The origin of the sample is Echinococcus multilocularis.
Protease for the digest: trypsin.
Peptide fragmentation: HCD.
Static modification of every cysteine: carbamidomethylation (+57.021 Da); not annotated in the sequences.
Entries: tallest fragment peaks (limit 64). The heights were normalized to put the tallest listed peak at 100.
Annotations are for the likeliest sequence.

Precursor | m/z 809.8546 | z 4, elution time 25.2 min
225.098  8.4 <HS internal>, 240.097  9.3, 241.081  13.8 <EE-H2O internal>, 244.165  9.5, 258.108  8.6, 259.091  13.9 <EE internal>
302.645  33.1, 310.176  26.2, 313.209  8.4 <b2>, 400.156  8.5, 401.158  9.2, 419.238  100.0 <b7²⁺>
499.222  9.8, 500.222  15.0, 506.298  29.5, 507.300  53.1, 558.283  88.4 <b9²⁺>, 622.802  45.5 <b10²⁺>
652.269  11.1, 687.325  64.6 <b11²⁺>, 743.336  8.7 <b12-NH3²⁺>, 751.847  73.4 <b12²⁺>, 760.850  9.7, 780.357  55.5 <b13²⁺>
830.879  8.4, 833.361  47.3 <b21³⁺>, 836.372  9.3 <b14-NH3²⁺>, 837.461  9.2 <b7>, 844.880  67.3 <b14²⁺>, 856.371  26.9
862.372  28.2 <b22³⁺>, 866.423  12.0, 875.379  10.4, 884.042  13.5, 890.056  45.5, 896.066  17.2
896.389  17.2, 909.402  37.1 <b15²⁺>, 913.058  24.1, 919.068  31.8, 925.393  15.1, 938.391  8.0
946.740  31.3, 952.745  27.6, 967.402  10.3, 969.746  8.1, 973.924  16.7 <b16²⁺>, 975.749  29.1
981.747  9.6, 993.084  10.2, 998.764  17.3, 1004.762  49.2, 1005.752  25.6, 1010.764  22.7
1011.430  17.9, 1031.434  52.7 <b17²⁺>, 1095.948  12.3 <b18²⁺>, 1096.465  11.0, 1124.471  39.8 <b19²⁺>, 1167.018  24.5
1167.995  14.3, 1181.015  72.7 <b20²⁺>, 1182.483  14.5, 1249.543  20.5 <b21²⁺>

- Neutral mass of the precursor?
  3235.389 Da, the result of (m/z minus 1.00728) times 4.

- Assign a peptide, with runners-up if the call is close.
  * RRPVNVDYDEEEGEEEDEGIHSTSTSSLG: 0.99

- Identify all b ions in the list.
  b2, b7, b9, b10, b11, b12, b13, b14, b15, b16, b17, b18, b19, b20, b21 and b22.

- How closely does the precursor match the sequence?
  Error in ppm: -4.1 (calculated m/z 809.8579).

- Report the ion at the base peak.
  Ion: b7²⁺. m/z: 419.238. Corresponds to the first 7 residues (RRPVNVD), charge 2+.

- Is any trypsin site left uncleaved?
  1; cleavage was missed after R1.